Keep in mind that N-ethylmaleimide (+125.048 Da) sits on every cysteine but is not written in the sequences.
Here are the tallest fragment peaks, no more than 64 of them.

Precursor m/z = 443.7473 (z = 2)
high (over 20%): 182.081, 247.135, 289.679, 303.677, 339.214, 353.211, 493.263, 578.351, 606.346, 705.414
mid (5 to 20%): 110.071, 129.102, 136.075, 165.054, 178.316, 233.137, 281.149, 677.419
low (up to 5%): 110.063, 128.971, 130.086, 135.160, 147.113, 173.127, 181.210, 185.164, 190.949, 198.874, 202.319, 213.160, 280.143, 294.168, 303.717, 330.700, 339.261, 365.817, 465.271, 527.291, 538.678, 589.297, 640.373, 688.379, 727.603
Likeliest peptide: HRAQLVY [85%]
Mods: none | Theoretical neutral mass: 885.4821 Da | Error: -2.3 ppm | Bonds covered: 4 of 6 | Termini: one end was not made by the enzyme | Order taken from the database: H1-R2, A3-Q4
Fragment matches: 110.071: imm. H, 136.075: imm. Y, 182.081: y1, 185.164: int. LV-CO, 213.160: int. LV, 247.135: b4++, 281.149: y2, 294.168: b2, 303.677: b5++, 353.211: b6++, 493.263: b4, 578.351: a5, 606.346: b5, 677.419: a6, 705.414: b6

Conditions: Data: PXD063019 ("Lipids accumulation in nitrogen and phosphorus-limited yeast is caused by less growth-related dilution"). The study's record names Yarrowia lipolytica and Rhodotorula toruloides. Sample conditions: strain: IFO0880; material: cells; method: label-free data-dependent acquisition, Orbitrap Fusion Lumos. Protein cleavage by trypsin. Peptide fragmentation: HCD.